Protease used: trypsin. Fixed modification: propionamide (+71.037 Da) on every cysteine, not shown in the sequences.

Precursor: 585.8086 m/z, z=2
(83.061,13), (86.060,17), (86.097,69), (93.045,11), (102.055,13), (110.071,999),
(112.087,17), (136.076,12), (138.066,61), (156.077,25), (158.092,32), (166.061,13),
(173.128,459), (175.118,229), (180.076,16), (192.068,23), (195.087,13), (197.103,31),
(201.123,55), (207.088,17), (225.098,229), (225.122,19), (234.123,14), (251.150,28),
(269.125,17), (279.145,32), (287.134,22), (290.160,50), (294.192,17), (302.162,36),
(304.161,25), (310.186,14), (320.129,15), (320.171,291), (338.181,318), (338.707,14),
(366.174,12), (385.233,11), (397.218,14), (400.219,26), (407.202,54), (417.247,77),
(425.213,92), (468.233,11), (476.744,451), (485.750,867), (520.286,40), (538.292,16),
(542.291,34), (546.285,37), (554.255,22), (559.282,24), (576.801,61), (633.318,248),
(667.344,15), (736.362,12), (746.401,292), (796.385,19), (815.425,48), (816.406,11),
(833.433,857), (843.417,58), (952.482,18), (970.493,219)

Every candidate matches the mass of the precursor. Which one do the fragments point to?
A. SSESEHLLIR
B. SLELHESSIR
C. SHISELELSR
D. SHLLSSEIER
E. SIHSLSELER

Answer: E
The b and y ion matches total 2 for A, 6 for B, 10 for C, 10 for D and 14 for E.

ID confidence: 99%
Peak annotations:
imm. H 110.07
y8++ 485.75
y7+ 833.43
a2+ 173.13
y8-H2O++ 476.74
b3+ 338.18
y6+ 746.40
b3-H2O+ 320.17
y5+ 633.32
y1+ 175.12
HS internal 225.10
y8+ 970.49
b4+ 425.21
y3+ 417.25
imm. L/I 86.10
precursor-H2O++ 576.80
b2+ 201.12
b4-H2O+ 407.20
y7-H2O+ 815.43
b5-H2O+ 520.29
y4+ 546.29
y9++ 542.29
y1-NH3+ 158.09
HS-CO internal 197.10
IH internal 251.15
y3-NH3+ 400.22
y2+ 304.16
y2-NH3+ 287.13
y8-H2O+ 952.48
imm. R-NH3 112.09
HS-H2O internal 207.09
b5+ 538.29
a4+ 397.22
a3+ 310.19
imm. E 102.06
b7-H2O+ 736.36
y7-NH3+ 816.41